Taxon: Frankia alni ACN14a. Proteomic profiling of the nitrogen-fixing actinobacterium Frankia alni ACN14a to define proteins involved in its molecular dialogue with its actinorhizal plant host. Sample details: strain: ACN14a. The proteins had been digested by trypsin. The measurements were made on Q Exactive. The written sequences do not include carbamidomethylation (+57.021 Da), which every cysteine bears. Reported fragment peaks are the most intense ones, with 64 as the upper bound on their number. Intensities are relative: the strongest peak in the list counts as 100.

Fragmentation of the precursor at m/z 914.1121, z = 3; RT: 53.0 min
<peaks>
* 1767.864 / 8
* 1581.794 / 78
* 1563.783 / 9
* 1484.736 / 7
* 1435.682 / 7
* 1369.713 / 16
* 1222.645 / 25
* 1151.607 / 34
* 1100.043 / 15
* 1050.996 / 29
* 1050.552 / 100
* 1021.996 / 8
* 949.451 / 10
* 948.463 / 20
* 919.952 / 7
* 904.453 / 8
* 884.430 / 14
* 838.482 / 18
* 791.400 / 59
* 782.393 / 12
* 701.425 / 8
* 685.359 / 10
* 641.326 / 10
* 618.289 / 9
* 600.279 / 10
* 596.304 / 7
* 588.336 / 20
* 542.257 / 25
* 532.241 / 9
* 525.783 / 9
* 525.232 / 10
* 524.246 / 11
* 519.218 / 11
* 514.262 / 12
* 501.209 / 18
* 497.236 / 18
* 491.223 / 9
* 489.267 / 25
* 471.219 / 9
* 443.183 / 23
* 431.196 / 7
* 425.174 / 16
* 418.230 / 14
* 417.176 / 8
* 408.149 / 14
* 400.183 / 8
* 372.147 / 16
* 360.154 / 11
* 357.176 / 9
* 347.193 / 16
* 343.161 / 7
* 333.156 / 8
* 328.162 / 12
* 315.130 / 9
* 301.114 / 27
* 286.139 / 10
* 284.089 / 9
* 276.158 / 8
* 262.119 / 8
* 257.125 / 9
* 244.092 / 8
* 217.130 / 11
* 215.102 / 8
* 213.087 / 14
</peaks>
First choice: AAGQDVVGFGAGEPDFATPDHIVAAAEK
Estimated confidence: 99%
Other possibilities: nothing close
Modified residues: none
Explained intensity: 76%
Protein: Aminotransferase (aspC, Q0RRT8)
Neutral mass: 2739.314 Da
Interpreted peaks:
* 213.087 = int. PD
* 215.102 = int. DV
* 244.092 = int. QD
* 257.125 = int. AGQ
* 262.119 = int. GFG
* 276.158 = y2+
* 301.114 = int. GQD
* 315.130 = int. GAGE
* 328.162 = b4+
* 333.156 = int. GFGA
* 343.161 = int. QDV
* 347.193 = y3+
* 360.154 = int. PDF
* 400.183 = int. GQDV
* 418.230 = y4+
* 425.174 = b5-H2O+
* 431.196 = int. PDFA
* 489.267 = y5+
* 514.262 = a6+
* 524.246 = b6-H2O+
* 525.232 = b6-NH3+
* 525.783 = y10++
* 532.241 = int. PDFAT
* 542.257 = b6+
* 588.336 = y6+
* 641.326 = b7+
* 685.359 = y13++
* 701.425 = y7+
* 782.393 = y15-H2O++
* 791.400 = y15++
* 838.482 = y8+
* 884.430 = y17++
* 919.952 = y18++
* 948.463 = y19++
* 1021.996 = y20++
* 1050.552 = y10+
* 1100.043 = y22++
* 1151.607 = y11+
* 1222.645 = y12+
* 1369.713 = y13+
* 1484.736 = y14+
* 1563.783 = y15-H2O+
* 1581.794 = y15+
* 1767.864 = y17+